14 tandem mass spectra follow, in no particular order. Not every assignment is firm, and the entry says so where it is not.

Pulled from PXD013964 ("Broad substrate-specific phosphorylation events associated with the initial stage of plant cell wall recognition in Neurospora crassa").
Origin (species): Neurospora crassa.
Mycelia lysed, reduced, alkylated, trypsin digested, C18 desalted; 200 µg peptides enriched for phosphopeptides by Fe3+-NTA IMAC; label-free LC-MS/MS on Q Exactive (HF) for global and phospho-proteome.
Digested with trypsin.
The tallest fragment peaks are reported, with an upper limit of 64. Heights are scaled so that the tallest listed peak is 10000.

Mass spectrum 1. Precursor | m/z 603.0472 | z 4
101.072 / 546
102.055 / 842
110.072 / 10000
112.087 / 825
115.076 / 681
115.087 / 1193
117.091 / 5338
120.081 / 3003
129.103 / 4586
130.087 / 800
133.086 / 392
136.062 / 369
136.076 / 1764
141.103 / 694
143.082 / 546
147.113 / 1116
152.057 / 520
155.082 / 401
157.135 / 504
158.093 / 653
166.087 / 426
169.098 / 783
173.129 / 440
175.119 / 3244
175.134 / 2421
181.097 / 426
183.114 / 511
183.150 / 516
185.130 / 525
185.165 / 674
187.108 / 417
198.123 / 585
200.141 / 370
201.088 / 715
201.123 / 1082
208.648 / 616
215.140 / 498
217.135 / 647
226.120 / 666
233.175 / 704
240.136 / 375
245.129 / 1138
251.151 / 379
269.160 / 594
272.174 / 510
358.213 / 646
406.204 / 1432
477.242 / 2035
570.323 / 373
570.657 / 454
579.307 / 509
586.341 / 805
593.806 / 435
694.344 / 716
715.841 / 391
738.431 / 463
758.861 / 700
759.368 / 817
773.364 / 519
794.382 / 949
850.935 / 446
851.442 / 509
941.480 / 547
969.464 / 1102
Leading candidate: VLS[+79.9663]KAELAEFQRPASSHAGSSR picked at isotope +1
Match confidence: probable
Calculated mass: 2407.1645 Da | Explained intensity: 41% | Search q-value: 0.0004
Ions assigned: Imm-H (110.072); y1 (175.119); Imm-F (120.081); y5 (477.242); y4 (406.204); y15²⁺ (794.382); Imm-E (102.055); Imm-R-NH3 (112.087); y14²⁺ isotope (759.368); y13²⁺ (694.344); y14²⁺ (758.861); a2 (185.165); y1-NH3 (158.093); Imm-Q (101.072); y16²⁺ isotope (851.442); y16²⁺ (850.935); y3-H2O²⁺ (166.087)

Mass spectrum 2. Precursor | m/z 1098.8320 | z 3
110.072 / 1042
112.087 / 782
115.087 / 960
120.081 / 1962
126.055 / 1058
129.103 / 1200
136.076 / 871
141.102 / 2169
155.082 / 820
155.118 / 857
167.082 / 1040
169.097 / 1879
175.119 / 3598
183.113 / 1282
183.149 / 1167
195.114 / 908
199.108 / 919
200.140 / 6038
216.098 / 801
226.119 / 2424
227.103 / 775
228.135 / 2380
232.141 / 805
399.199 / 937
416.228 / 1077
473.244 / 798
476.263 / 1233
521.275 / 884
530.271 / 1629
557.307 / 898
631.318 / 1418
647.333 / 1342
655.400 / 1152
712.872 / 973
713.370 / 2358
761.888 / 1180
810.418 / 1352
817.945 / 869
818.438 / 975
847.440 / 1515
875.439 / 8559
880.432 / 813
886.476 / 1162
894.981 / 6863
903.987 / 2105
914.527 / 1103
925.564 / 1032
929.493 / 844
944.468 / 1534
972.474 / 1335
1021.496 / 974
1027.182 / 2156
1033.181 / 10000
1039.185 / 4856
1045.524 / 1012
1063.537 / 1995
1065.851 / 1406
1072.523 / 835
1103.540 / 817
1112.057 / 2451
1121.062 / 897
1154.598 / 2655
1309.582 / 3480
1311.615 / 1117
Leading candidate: NISQDYAYRES[+79.9663]PGPLGGRPLS[+79.9663]PFTGGPGSR picked at isotope +1
Match confidence: likely
Competing matches: NIS[+79.9663]QDYAYRESPGPLGGRPLS[+79.9663]PFTGGPGSR picked at isotope +1 [unlikely]
Positional isomers that this scan does not fully resolve.
Ions assigned for the first candidate: y9 (875.439); y19-H3PO4²⁺ (894.981); a2 (200.140); y1 (175.119); b11-H3PO4 (1309.582); y12-H3PO4 (1154.598); b2 (228.135); y15-H3PO4²⁺ isotope (713.370); Imm-F (120.081); y6 (530.271); y10-H3PO4 (944.468); y7 (631.318); p-H3PO4³⁺ (1065.851); b18-H3PO4²⁺ (972.474); y4 (416.228); y15-H3PO4²⁺ (712.872); y4-NH3 (399.199); y22-H3PO4²⁺ (1121.062); Imm-Y (136.076); y17-H3PO4²⁺ (817.945); internal PG (155.082); internal SQ (216.098); y5 (473.244); Imm-R-NH3 (112.087)

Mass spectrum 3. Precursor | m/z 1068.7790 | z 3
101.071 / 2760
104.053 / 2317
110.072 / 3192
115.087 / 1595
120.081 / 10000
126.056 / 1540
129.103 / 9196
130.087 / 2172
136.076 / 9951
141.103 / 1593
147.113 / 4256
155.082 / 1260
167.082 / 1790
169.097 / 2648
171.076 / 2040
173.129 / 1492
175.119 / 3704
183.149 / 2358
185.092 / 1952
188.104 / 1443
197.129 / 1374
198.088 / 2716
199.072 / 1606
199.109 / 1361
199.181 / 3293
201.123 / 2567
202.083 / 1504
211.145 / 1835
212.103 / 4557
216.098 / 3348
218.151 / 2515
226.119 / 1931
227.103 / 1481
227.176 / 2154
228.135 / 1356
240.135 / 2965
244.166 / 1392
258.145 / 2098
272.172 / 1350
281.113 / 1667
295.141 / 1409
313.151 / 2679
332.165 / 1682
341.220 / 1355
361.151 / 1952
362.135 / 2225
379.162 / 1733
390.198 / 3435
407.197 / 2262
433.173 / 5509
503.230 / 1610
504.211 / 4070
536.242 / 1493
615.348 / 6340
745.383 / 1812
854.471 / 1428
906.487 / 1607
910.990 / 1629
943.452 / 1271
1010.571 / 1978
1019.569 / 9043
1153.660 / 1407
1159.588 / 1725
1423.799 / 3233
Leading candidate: QSYAAMLAYNDGKHEANSDASS[+79.9663]LYEMEK picked at isotope +1
Match confidence: unlikely
Competing matches: QSYAAMLAYNDGKHEANSDAS[+79.9663]SLYEMEK picked at isotope +1 [unlikely]; QSYAAMLAYNDGKHEANS[+79.9663]DASSLYEMEK picked at isotope +1 [unlikely]
Positional isomers that this scan does not fully resolve.
Ions assigned for the first candidate: Imm-Y (136.076); y1-H2O (129.103); b4-NH3 (433.173); y1 (147.113); b5-NH3 (504.211); b2 (216.098); Imm-H (110.072); a1 (101.071); b2-H2O (198.088); Imm-M (104.053); y3 (407.197); b3-NH3 (362.135); y1-NH3 (130.087); y2-H2O (258.145); b3-H2O (361.151); b3 (379.162); b5-H2O (503.230); b2-NH3 (199.072); y4 (536.242); a2 (188.104)

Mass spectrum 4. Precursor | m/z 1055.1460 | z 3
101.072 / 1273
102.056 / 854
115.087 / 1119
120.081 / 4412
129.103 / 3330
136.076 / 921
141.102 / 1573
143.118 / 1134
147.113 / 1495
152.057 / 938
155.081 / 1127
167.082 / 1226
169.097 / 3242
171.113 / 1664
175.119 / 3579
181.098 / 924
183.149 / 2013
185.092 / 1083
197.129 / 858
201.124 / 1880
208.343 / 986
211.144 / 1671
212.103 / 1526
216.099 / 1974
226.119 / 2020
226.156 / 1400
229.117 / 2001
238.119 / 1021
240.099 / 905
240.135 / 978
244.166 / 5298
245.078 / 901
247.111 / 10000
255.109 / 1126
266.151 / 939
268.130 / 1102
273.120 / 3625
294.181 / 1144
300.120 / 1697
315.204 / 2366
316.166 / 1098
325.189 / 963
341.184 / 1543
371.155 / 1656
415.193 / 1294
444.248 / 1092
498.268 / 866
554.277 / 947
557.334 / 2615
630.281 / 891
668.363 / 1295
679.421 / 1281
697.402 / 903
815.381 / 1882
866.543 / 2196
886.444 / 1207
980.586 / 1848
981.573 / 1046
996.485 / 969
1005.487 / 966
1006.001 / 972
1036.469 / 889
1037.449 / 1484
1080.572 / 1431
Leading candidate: TNGLEDPC[+57.0215]T[+79.9663]EN[+0.9840]GTAATPSDAVNPLVLEAPK picked at isotope +1
Match confidence: possible
Competing matches: TNGLEDPC[+57.0215]TENGTAAT[+79.9663]PSDAVNPLVLEAPK picked at isotope +2 [unlikely]; TNGLEDPC[+57.0215]TENGTAATPS[+79.9663]DAVNPLVLEAPK picked at isotope +2 [unlikely]
Ions assigned for the first candidate: y2 (244.166); b3 (273.120); y1-H2O (129.103); y5 (557.334); y3 (315.204); y8 (866.543); b2 (216.099); y9 (980.586); internal PSD (300.120); internal PSDA (371.155); internal AATP (341.184); y1 (147.113); y2-H2O (226.156); y13-NH3²⁺ (668.363); b3-H2O (255.109); y4 (444.248); internal NPL (325.189); b6 (630.281); Imm-E (102.056)

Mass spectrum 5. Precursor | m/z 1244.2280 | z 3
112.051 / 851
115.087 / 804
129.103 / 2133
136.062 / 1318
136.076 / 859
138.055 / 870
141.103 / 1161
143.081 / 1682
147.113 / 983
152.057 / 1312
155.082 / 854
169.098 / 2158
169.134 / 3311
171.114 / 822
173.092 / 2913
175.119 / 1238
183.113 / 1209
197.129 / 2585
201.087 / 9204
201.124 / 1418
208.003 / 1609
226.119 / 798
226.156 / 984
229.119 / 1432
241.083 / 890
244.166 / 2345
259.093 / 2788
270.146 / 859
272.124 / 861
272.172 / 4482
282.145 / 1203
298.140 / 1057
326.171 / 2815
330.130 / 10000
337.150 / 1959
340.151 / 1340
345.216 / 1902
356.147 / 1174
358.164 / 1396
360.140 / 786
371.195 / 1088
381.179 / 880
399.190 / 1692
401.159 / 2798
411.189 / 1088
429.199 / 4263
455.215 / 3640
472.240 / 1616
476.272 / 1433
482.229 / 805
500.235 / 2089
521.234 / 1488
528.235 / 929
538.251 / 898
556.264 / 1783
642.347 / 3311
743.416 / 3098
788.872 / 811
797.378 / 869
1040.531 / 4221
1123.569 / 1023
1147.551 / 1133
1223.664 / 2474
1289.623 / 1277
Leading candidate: AEEVAPVEETPATEEPAAKEEATET[+79.9663]PAETPAETPK picked at isotope +1
Match confidence: likely
Competing matches: AEEVAPVEET[+79.9663]PATEEPAAKEEATETPAETPAETPK picked at isotope +1 [unlikely]; AEEVAPVEETPATEEPAAKEEAT[+79.9663]ETPAETPAETPK picked at isotope +1 [unlikely]
Positional isomers that this scan does not fully resolve.
Ions assigned for the first candidate: b3 (330.130); b2 (201.087); b4 (429.199); y10 (1040.531); internal PVEE (455.215); y6 (642.347); a2 (173.092); internal PVE (326.171); y2 (244.166); y1-H2O (129.103); b5 (500.235); y3 (345.216); internal PVEET (556.264); internal ETPA (399.190); y9²⁺ (472.240); y4-NH3²⁺ (229.119); internal EEV (358.164); internal EEV-H2O (340.151); internal EEP (356.147); internal TPAT (371.195); b4-H2O (411.189); internal EPA (298.140); y11-H3PO4 (1123.569); y2-H2O (226.156); y1 (147.113); internal PATEE (528.235); internal TPA (270.146); b5-H2O (482.229); internal EET (360.140)

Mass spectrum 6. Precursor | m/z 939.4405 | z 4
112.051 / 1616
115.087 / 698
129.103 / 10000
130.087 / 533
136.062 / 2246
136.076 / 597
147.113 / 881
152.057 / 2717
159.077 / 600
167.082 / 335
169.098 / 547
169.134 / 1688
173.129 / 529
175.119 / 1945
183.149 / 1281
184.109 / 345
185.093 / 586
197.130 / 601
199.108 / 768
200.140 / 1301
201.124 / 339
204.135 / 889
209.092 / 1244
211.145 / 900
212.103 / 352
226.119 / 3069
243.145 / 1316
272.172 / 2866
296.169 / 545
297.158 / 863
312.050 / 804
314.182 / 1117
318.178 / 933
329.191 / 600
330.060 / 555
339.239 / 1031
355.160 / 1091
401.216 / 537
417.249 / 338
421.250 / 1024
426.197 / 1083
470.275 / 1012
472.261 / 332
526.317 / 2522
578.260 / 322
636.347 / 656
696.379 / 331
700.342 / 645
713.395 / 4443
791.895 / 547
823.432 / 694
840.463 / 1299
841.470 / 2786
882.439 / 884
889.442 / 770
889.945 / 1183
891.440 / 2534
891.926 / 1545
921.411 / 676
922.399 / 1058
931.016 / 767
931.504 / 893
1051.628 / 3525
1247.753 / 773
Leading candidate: NKASATDS[+79.9663]ANESES[+79.9663]AAAKPQEASTPVPIKPQAVNGK picked at isotope +1
Match confidence: unlikely
Competing matches: NKASATDS[+79.9663]ANES[+79.9663]ESAAAKPQEASTPVPIKPQAVNGK picked at isotope +1 [unlikely]; NKASAT[+79.9663]DSANESES[+79.9663]AAAKPQEASTPVPIKPQAVNGK picked at isotope +1 [unlikely]; NKASAT[+79.9663]DSANES[+79.9663]ESAAAKPQEASTPVPIKPQAVNGK picked at isotope +1 [unlikely]
Positional isomers that this scan does not fully resolve.
Ions assigned for the first candidate: y1-H2O (129.103); y7 (713.395); y10 (1051.628); b2-NH3 (226.119); y10²⁺ (526.317); b2 (243.145); b3 (314.182); internal PQE (355.160); internal PQEA (426.197); internal PIK (339.239); y8²⁺ (421.250); y3 (318.178); y2 (204.135); y1 (147.113); b3-NH3 (297.158); y12 (1247.753); y18²⁺ (931.016); b3-H2O (296.169); b4 (401.216); y1-NH3 (130.087); y4 (417.249)

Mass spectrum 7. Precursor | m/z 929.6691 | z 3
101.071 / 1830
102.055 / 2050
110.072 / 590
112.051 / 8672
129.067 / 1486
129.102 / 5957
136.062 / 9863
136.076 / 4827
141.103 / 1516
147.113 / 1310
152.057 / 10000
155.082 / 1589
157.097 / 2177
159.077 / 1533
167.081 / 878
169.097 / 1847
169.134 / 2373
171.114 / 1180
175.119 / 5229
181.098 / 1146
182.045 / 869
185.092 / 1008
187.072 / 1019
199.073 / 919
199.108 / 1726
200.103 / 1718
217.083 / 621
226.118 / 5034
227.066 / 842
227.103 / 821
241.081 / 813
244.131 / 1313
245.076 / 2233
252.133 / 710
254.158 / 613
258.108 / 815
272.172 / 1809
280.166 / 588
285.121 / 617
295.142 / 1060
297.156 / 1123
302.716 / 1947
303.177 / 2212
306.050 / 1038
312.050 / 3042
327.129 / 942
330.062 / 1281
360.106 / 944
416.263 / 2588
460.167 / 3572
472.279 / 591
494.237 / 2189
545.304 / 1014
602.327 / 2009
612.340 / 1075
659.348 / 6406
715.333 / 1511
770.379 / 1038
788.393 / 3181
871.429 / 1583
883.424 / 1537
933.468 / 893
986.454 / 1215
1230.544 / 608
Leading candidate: GAASSGVEDEDDDY[+79.9663]DEDM[+15.9949]EGGELQR picked at isotope +2
Match confidence: unlikely
Competing matches: GAASS[+79.9663]GVEDEDDDYDEDM[+15.9949]EGGELQR picked at isotope +2 [unlikely]; GAAS[+79.9663]SGVEDEDDDYDEDM[+15.9949]EGGELQR picked at isotope +2 [unlikely]
Positional isomers that this scan does not fully resolve.
Ions assigned for the first candidate: y6 (659.348); y1 (175.119); internal SGV-H2O (226.118); Imm-Y (136.076); y7 (788.393); y3 (416.263); y2 (303.177); Imm-E (102.055); y5 (602.327); a2 (101.071); b3 (200.103); y8-CH4SO (871.429); b2 (129.067); internal SGV (244.131); y9-CH4SO (986.454); y7-H2O (770.379); y4 (545.304); internal DED (360.106)

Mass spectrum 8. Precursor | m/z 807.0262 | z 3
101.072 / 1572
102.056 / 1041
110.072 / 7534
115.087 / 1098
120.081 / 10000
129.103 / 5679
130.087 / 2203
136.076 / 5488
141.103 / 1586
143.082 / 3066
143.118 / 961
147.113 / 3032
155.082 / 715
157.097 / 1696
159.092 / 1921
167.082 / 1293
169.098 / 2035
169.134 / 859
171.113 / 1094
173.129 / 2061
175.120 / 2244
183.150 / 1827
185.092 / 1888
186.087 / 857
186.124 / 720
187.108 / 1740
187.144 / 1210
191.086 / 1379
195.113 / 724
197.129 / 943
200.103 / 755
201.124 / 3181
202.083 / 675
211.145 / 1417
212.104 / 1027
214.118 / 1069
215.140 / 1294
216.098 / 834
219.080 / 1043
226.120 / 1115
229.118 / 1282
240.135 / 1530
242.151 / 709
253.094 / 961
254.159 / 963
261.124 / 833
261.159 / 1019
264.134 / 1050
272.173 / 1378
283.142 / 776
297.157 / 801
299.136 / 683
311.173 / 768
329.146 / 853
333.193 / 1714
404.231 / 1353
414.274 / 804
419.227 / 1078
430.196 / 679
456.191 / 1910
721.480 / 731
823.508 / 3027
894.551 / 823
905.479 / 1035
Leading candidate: no confident match

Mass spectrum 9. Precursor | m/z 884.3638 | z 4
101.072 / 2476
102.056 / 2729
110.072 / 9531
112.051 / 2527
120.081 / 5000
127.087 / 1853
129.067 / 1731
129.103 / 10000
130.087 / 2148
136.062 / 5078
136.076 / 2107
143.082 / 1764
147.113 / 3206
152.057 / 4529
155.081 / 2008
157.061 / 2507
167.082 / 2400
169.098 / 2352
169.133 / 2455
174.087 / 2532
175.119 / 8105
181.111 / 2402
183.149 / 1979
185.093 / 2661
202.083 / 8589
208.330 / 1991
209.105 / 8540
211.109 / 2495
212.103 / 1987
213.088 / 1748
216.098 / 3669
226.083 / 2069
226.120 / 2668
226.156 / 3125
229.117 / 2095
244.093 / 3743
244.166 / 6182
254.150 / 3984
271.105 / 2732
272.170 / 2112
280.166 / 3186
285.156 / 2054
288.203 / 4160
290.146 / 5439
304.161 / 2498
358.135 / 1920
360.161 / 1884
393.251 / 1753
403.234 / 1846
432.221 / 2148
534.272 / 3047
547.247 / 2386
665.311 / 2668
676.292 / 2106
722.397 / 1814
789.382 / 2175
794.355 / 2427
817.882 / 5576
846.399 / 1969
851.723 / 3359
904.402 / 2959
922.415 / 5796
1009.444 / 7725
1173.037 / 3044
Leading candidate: NEDQEGS[+79.9663]VHS[+79.9663]AEDVQLPEHQGPEGEIRDDR picked at isotope +2
Match confidence: possible
Ions assigned: Imm-H (110.072); y1 (175.119); y14²⁺ (817.882); y2 (290.146); b2 (244.093); a2 (216.098); Imm-E (102.056); Imm-Q (101.072); b2-H2O (226.083)

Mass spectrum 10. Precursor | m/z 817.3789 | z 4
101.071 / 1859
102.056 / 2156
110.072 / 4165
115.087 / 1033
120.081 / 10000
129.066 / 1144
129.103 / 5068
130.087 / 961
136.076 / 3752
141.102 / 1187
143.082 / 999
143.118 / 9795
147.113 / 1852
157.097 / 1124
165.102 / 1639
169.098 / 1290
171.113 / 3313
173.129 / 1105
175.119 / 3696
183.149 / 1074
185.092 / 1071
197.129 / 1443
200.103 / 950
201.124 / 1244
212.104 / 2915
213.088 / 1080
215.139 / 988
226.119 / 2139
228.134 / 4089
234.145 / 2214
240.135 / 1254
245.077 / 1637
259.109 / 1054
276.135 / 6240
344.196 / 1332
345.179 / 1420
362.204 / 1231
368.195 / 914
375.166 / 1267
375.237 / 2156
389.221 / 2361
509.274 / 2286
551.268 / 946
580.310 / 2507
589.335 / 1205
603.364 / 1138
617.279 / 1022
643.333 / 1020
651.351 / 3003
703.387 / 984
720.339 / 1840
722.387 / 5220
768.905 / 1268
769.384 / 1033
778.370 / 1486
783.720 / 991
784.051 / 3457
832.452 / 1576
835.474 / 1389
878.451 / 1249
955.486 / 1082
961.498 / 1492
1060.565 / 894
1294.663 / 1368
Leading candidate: AVGANPNY[+79.9663]VHTSGVDSNHASFVEGSVVDSLR picked at isotope +1
Match confidence: unlikely
Competing matches: AVGANPNYVHTS[+79.9663]GVDSNHASFVEGSVVDSLR picked at isotope +1 [unlikely]; AVGANPNYVHTSGVDS[+79.9663]NHASFVEGSVVDSLR picked at isotope +1 [unlikely]; AVGANPNYVHT[+79.9663]SGVDSNHASFVEGSVVDSLR picked at isotope +1 [unlikely]
Positional isomers that this scan does not fully resolve.
Ions assigned for the first candidate: Imm-F (120.081); a2 (143.118); Imm-H (110.072); b3 (228.134); Imm-Y (136.076); y1 (175.119); b2 (171.113); Imm-E (102.056); y3 (375.237); y8 (832.452); y9 (961.498); internal TSGV (345.179); y12 (1294.663); y5 (589.335); y10 (1060.565)

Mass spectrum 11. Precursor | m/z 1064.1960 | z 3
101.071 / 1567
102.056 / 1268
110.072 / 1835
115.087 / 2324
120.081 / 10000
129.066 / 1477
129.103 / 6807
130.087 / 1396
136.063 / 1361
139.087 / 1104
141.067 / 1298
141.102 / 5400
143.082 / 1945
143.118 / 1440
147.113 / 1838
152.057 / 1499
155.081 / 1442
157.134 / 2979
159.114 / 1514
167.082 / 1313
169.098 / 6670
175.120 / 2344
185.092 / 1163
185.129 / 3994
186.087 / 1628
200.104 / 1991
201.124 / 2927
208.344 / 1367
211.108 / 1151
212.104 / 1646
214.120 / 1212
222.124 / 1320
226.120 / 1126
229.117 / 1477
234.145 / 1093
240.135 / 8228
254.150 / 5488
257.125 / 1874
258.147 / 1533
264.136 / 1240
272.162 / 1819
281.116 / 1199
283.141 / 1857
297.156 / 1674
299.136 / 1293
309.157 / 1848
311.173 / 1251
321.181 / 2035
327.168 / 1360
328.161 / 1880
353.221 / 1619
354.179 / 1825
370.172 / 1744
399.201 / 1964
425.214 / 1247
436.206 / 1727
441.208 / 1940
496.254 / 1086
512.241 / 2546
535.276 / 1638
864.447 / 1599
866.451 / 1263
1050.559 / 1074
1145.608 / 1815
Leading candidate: EKS[+79.9663]PPGYHDGRPVIMVLSPAIESIVDSSK picked at isotope +2
Match confidence: possible
Competing matches: EKSPPGYHDGRPVIMVLS[+79.9663]PAIESIVDSSK picked at isotope +2 [unlikely]; EKSPPGY[+79.9663]HDGRPVIMVLSPAIESIVDSSK picked at isotope +2 [unlikely]
Positional isomers that this scan does not fully resolve.
Ions assigned for the first candidate: b2-H2O (240.135); y1-H2O (129.103); y3 (321.181); y1 (147.113); Imm-H (110.072); y11 (1145.608); y4 (436.206); y5 (535.276); y8 (864.447); b2 (258.147); y1-NH3 (130.087); b3-H3PO4 (327.168); a1 (102.056); y2 (234.145)

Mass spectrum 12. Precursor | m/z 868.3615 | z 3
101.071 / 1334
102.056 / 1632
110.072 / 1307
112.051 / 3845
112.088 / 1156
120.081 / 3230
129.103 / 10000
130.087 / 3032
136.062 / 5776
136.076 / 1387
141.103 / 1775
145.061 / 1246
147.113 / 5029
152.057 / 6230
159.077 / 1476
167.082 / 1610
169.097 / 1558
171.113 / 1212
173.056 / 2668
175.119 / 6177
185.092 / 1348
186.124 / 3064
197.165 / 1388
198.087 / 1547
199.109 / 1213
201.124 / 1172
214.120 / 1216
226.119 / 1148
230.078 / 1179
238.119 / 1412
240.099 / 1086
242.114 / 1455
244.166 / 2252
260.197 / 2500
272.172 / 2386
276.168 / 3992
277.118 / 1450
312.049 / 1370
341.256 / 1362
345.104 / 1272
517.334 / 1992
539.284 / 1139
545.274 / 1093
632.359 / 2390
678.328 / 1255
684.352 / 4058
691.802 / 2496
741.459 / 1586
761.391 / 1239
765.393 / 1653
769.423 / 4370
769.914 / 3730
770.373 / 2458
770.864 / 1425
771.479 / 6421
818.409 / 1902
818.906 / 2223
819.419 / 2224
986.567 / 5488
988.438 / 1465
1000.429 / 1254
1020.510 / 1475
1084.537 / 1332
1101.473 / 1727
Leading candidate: KVLT[+79.9663]EQEGDGDGDGDGDSDDGSIIK picked at isotope +1
Match confidence: unlikely
Competing matches: KVLTEQEGDGDGDGDGDS[+79.9663]DDGSIIK picked at isotope +1 [unlikely]
Positional isomers that this scan does not fully resolve.
Ions assigned for the first candidate: y1-H2O (129.103); y1 (147.113); y1-NH3 (130.087); y2 (260.197); y6 (632.359); y5 (517.334); Imm-E (102.056); b3 (341.256); Imm-Q (101.071)

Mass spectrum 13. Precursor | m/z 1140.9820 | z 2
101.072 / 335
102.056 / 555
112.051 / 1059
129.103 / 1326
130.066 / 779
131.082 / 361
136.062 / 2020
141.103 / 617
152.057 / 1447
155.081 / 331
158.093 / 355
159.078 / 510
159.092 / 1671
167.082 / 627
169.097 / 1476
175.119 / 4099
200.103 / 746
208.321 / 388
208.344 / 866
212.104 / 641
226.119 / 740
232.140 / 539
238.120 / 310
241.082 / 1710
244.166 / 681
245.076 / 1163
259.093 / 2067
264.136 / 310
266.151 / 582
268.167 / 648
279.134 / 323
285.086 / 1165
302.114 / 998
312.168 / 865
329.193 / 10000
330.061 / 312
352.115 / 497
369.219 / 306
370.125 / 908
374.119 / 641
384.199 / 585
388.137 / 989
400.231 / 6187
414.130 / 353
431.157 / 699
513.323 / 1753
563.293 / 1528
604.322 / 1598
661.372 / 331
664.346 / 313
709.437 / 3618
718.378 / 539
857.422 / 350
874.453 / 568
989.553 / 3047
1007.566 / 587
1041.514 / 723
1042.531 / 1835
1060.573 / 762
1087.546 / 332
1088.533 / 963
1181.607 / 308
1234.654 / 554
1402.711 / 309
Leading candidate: WDEEEEESSAPNS[+79.9663]PVLAPGR picked at isotope +2
Match confidence: likely
Competing matches: WDEEEEESS[+79.9663]APNSPVLAPGR picked at isotope +2 [unlikely]
Positional isomers that this scan does not fully resolve.
Ions assigned for the first candidate: y3 (329.193); y4 (400.231); y1 (175.119); y7 (709.437); y10-H3PO4 (989.553); internal EE (259.093); internal EE-H2O (241.082); Imm-W (159.092); internal AP (169.097); internal DE (245.076); b2 (302.114); internal EEE (388.137); internal EEE-H2O (370.125); y3-NH3 (312.168); internal APG (226.119); b3 (431.157); internal DEE (374.119); internal PN (212.104); internal AP-CO (141.103); Imm-E (102.056); y13-H3PO4 (1234.654); y2 (232.140); internal SA (159.078); internal SA-CO (131.082); y1-NH3 (158.093); internal PG (155.081)

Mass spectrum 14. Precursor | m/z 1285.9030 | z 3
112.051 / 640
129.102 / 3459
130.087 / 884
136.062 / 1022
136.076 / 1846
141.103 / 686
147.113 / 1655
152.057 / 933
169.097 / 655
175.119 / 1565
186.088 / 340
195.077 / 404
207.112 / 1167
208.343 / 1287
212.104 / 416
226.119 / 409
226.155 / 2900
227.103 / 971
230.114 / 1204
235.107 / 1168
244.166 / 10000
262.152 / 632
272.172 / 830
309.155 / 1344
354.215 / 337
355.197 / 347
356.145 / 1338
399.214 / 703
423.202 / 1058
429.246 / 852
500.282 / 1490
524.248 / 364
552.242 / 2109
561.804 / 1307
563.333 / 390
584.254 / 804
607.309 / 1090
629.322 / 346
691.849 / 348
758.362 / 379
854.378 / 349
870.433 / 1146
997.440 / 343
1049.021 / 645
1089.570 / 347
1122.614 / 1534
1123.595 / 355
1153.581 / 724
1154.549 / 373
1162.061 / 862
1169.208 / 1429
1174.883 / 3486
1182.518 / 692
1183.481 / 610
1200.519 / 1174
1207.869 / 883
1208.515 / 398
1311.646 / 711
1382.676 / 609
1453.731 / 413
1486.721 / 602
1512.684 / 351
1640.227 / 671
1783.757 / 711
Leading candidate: YAPPNNEGGSTGSTTPEELDNTAAAASGRLS[+79.9663]EEAGQPK picked at isotope +1
Match confidence: possible
Competing matches: YAPPNNEGGSTGSTTPEELDNTAAAAS[+79.9663]GRLSEEAGQPK picked at isotope +1 [unlikely]
Positional isomers that this scan does not fully resolve.
Ions assigned for the first candidate: y2 (244.166); y1-H2O (129.102); y2-H2O (226.155); internal PPNNE (552.242); Imm-Y (136.076); y1 (147.113); y5 (500.282); internal PPN (309.155); internal PEE (356.145); internal AAS (230.114); b2 (235.107); a2 (207.112); y18-H3PO4²⁺ (870.433); y1-NH3 (130.087); y23-H3PO4²⁺ (1162.061); y4 (429.246); internal PEELD (584.254); y11-H3PO4 (1153.581); y13-H3PO4 (1311.646); y21-H3PO4²⁺ (1049.021); y14-H3PO4 (1382.676); internal AAS-H2O (212.104); y15-H3PO4 (1453.731); y7 (758.362); y14-H3PO4²⁺ (691.849); y3-NH3 (355.197); y6 (629.322); y3-H2O (354.215)